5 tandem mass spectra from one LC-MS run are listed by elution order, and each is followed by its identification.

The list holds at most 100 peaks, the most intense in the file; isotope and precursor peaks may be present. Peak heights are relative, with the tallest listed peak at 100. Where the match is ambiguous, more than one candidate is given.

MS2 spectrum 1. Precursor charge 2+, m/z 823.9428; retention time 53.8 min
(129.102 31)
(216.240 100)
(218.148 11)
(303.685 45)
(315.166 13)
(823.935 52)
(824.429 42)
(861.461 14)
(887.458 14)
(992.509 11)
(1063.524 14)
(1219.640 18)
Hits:
1) KADIGVAMGITGTDVAK (90%)
Fragment annotation: 129.102 y1-H2O, 218.148 y2, 315.166 b3, 861.461 y9, 992.509 y10, 1063.524 y11, 1219.640 y13

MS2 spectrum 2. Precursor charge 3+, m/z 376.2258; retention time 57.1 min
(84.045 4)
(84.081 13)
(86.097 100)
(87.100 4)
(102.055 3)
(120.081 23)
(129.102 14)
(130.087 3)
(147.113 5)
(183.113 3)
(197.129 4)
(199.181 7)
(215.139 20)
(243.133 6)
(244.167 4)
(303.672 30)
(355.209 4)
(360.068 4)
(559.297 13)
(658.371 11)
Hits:
1) ILELVGFHAK (90%)
Fragment annotation: 84.045 imm(E-H2O), 84.081 imm(K-NH3), 86.097 imm(L/I), 87.100 imm(L/I) isotope, 102.055 imm(E), 120.081 imm(F), 129.102 y1-H2O, 130.087 y1-NH3, 147.113 y1, 199.181 a2, 243.133 y4-NH3++, 355.209 y3, 559.297 y5, 658.371 y6

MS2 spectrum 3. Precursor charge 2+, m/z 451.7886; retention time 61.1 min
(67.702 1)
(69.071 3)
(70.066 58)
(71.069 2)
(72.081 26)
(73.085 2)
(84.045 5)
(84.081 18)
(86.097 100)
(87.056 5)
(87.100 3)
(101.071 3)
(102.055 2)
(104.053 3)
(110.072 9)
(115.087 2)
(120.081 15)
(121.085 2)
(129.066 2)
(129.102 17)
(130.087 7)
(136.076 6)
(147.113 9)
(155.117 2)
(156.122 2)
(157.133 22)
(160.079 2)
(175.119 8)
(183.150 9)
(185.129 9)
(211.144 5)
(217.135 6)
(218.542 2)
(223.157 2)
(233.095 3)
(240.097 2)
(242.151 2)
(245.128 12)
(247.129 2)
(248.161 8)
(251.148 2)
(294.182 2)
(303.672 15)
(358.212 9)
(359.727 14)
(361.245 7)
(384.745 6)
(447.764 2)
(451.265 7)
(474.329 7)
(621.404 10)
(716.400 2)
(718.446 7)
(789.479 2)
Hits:
1) IAPFILTK (99%)
Fragment annotation: 70.066 imm(P), 71.069 imm(P) isotope, 84.081 imm(K-NH3), 86.097 imm(L/I), 87.100 imm(L/I) isotope, 120.081 imm(F), 121.085 imm(F) isotope, 129.102 y1-H2O, 130.087 y1-NH3, 147.113 y1, 157.133 a2, 185.129 b2, 217.135 int. PF-CO, 245.128 int. PF, 248.161 y2, 358.212 int. PFI, 359.727 y6++, 361.245 y3, 474.329 y4, 621.404 y5, 718.446 y6, 789.479 y7

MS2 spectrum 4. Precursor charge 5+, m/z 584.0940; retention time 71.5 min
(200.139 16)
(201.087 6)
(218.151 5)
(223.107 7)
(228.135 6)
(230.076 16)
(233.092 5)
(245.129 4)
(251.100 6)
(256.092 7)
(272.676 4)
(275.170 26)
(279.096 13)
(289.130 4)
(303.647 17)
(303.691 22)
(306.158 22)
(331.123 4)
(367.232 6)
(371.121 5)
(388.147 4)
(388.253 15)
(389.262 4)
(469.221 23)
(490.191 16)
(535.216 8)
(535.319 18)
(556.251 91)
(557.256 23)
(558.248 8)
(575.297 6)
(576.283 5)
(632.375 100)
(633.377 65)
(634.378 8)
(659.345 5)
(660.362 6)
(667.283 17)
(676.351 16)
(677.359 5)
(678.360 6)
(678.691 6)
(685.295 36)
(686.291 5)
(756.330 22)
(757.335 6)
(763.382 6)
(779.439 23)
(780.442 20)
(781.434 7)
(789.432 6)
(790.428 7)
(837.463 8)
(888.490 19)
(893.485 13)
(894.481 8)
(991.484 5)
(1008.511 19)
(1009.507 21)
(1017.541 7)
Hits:
1) KKDTVSLNLSHISHLTEEQAESYMR (90%)
Fragment annotation: 228.135 b4-H2O++, 289.130 y2-NH3, 306.158 y2, 469.221 y3, 556.251 y4, 557.256 y4 isotope, 660.362 b12-NH3++, 667.283 y5-H2O, 678.360 b18+++, 678.691 b18+++ isotope, 685.295 y5, 756.330 y6, 757.335 y6 isotope, 837.463 b15++, 1008.511 b18-NH3++
Apparently also in the isolation window: GTDNFPFLGAK/2 at m/z 583.79, with 275.170 y3, 388.147 b4, 388.253 y4, 535.216 b5, 535.319 y5, 632.375 y6, 779.439 y7, 893.485 y8

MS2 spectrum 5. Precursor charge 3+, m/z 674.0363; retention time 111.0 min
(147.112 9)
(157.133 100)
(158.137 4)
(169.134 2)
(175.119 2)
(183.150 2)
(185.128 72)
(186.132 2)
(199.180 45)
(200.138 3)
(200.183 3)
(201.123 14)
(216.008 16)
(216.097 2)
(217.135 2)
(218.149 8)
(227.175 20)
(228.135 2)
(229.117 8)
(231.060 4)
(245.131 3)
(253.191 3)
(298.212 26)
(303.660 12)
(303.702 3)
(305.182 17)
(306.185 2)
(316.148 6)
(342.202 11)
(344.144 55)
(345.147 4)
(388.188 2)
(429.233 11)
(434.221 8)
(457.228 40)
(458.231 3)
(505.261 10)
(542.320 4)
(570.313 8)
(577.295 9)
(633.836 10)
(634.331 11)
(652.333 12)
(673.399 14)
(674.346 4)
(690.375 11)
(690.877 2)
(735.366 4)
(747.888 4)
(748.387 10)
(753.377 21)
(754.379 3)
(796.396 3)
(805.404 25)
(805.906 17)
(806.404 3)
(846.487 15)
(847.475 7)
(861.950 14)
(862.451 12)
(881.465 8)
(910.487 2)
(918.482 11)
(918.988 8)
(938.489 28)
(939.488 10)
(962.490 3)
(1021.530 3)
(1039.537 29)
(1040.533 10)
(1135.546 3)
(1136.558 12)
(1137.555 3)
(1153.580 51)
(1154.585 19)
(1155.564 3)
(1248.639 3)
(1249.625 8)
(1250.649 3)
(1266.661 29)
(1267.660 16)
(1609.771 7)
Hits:
1) AILIDDILNTGKTFAESAK (99%)
Fragment annotation: 147.112 y1, 157.133 a2, 158.137 a2 isotope, 185.128 b2, 186.132 b2 isotope, 199.180 int. IL-CO, 200.138 y2-H2O, 200.183 int. IL-CO isotope, 201.123 y2-NH3, 216.097 int. NT, 218.149 y2, 227.175 int. IL, 228.135 int. LN, 229.117 int. ID, 231.060 int. DD, 298.212 b3, 305.182 y3, 306.185 y3 isotope, 342.202 int. LID, 344.144 int. IDD, 345.147 int. IDD isotope, 434.221 y4, 457.228 int. LIDD, 458.231 int. LIDD isotope, 505.261 y5, 577.295 y11++, 633.836 y12++, 652.333 y6, 690.375 y13++, 690.877 y13++ isotope, 735.366 y7-H2O, 747.888 y14++, 753.377 y7, 754.379 y7 isotope, 796.396 y15-H2O++, 805.404 y15++, 805.906 y15++ isotope, 806.404 y15++ 2nd isotope, 861.950 y16++, 862.451 y16++ isotope, 881.465 y8, 918.482 y17++, 918.988 y17++ isotope, 938.489 y9, 939.488 y9 isotope, 1021.530 y10-H2O, 1039.537 y10, 1040.533 y10 isotope, 1136.558 y11-NH3, 1137.555 y11-NH3 isotope, 1153.580 y11, 1154.585 y11 isotope, 1248.639 y12-H2O, 1249.625 y12-NH3, 1266.661 y12, 1267.660 y12 isotope

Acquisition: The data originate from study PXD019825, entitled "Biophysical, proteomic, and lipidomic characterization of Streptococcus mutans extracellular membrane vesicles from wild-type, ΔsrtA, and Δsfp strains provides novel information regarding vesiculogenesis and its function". The sample material stems from Streptococcus mutans serotype C. Experimental condition: material: cytoplasmic membrane; medium: Terleckyj defined medium; genotype: wild type. Proteolysis was carried out with trypsin. For these measurements the instrument was Q Exactive HF.